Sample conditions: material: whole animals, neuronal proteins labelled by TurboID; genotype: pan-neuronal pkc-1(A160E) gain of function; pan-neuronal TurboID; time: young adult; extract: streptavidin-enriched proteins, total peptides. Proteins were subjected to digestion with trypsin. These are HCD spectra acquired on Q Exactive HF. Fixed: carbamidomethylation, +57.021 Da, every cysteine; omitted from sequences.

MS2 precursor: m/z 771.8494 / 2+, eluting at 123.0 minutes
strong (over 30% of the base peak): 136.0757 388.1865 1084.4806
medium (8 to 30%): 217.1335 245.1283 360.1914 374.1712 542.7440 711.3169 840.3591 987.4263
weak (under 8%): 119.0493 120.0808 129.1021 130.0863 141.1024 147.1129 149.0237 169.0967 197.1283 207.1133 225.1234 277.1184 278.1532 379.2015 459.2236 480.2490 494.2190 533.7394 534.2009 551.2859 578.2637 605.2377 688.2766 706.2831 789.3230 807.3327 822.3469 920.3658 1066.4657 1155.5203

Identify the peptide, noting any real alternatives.
[Gln->pyro-Glu]-QLYAPFECATTMK - 0.99

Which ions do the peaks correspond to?
m/z 136.08: Y immonium
m/z 1084.48: y9+
m/z 388.19: b3+
m/z 542.74: y9++
m/z 217.13: internal PF-CO
m/z 840.36: y7+
m/z 360.19: a3+
m/z 987.43: y8+
m/z 711.32: y6+
m/z 245.13: internal PF
m/z 374.17: internal PFE
m/z 480.25: y4+
m/z 147.11: y1+
m/z 379.20: y3+
m/z 551.29: y5+
m/z 278.15: y2+
m/z 459.22: b4+
m/z 605.24: internal PFECA
m/z 130.09: y1-NH3+
m/z 225.12: b2+
m/z 129.10: y1-H2O+
m/z 534.20: internal PFEC
m/z 120.08: F immonium
m/z 141.10: internal AP-CO
m/z 822.35: y7-H2O+
m/z 197.13: a2+
m/z 1066.47: y9-H2O+
m/z 706.28: internal PFECAT
m/z 1155.52: y10+
m/z 207.11: b2-H2O+
m/z 533.74: y9-H2O++
m/z 578.26: y10++
m/z 169.10: internal AP
m/z 277.12: internal FE
m/z 494.22: y8++

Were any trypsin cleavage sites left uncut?
Count: 0.

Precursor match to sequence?
Theory gives m/z 771.8520; the error is then -3.4 ppm.